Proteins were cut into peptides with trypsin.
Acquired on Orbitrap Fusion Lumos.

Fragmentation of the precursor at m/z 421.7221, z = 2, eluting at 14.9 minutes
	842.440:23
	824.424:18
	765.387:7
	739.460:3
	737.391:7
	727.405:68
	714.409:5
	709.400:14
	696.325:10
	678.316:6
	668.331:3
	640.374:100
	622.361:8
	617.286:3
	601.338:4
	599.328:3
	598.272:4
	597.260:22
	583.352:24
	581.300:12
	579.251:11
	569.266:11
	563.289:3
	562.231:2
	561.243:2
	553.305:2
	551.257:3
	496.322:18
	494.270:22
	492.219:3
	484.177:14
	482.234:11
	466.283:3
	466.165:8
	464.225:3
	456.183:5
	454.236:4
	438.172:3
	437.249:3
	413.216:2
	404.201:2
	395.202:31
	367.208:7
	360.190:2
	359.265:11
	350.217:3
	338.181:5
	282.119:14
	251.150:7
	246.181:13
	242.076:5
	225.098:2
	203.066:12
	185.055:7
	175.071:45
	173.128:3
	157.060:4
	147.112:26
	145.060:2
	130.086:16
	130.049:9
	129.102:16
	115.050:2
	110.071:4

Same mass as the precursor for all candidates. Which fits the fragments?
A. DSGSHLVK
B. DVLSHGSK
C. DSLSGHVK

It is A, DSGSHLVK.

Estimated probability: 99%
Identified fragments:
H immonium: 110.071
y1-H2O: 129.102
y1-NH3: 130.086
int SG: 145.060
y1: 147.112
a2: 175.071
b2-H2O: 185.055
b2: 203.066
int SH: 225.098
b3-H2O: 242.076
y2: 246.181
int HL: 251.150
int GSH: 282.119
int SHL: 338.181
int HLV: 350.217
y3: 359.265
int GSHL: 395.202
int SHLV: 437.249
a5: 456.183
b5-H2O: 466.165
b5: 484.177
y4: 496.322
a6: 569.266
b6-H2O: 579.251
y5: 583.352
b6: 597.260
y6-H2O: 622.361
y6: 640.374
a7: 668.331
b7-H2O: 678.316
b7: 696.325
y7-H2O: 709.400
y7: 727.405